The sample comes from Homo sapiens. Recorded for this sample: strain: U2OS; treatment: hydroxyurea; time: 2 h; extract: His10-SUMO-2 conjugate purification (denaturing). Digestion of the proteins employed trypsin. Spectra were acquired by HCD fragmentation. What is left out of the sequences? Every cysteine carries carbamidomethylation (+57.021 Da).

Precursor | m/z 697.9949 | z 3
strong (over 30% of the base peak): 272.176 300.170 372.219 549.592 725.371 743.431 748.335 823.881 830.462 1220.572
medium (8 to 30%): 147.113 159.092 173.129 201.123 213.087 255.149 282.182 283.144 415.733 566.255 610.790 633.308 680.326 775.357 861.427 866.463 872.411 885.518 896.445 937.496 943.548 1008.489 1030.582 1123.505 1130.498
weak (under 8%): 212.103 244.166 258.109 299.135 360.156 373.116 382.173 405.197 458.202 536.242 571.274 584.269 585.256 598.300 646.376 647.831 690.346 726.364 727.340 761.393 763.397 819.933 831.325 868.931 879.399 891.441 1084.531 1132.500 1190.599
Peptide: LSVSNNQEPDFIDDIEEK
Probability: 99%
Modified residues: none; Matched intensity: 25%; Cleavages seen: 9 of 17; From protein: Inactive histone-lysine N-methyltransferase 2E (KMT2E, Q8IZD2); Residues: 535-552
Fragment ions: 147.11 y1, 405.20 y3, 633.31 y5, 748.34 y6, 861.43 y7, 1008.49 y8, 1123.51 y9, 1220.57 y10, 610.79 y10++, 201.12 b2, 872.41 b8, 282.18 b3-H2O, 173.13 a2, 360.16 int. PDF
Likely co-fragmented peptide: WLPNSTTTCSLSPDSAILK, charge 3, m/z 697.69; its peaks: 300.17 b2, 598.30 b5, 646.38 y6, 743.43 y7, 830.46 y8, 943.55 y9, 1030.58 y10